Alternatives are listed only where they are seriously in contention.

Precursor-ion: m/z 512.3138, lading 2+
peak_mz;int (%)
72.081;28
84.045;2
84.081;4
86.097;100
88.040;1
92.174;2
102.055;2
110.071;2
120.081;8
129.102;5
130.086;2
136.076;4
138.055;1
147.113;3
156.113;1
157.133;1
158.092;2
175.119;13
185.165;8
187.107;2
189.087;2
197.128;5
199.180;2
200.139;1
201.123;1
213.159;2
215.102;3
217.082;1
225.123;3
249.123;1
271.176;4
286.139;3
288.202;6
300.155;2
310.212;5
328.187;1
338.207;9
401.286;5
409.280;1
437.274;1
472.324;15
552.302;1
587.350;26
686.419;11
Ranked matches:
- [Gln->pyro-Glu]-QLIVDAIIR [high]
PTMs: cyclisation to pyroglutamate on the N-terminus
Chemical formula: C47H82N12O13
Monoisotopic mass: 1022.6124 Da
Mass error: +0.6 ppm
Bond coverage: 7 of 8
Taxon: Aliivibrio salmonicida
Neutral mass: 1022.613 Da
Annotation:
V immonium	72.081
a1	84.045
L/I immonium	86.097
D immonium	88.040
y1-NH3	158.092
y1	175.119
int IV-CO	185.165
int VD-CO	187.107
a2	197.128
int IV	213.159
int VD	215.102
b2	225.123
y2-NH3	271.176
int VDA	286.139
y2	288.202
int DAI	300.155
a3	310.212
int IVD	328.187
b3	338.207
y3	401.286
a4	409.280
b4	437.274
y4	472.324
b5	552.302
y5	587.350
y6	686.419

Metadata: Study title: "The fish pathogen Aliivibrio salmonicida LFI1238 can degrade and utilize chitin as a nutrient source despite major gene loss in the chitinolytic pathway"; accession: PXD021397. The sample under study is from Aliivibrio salmonicida LFI1238. Sample details: strain: LFI1238; medium: minimal medium with 1% beta-chitin as sole carbon source; time: mid-exponential phase. Cleavage enzyme: trypsin. These are HCD spectra acquired on Q Exactive.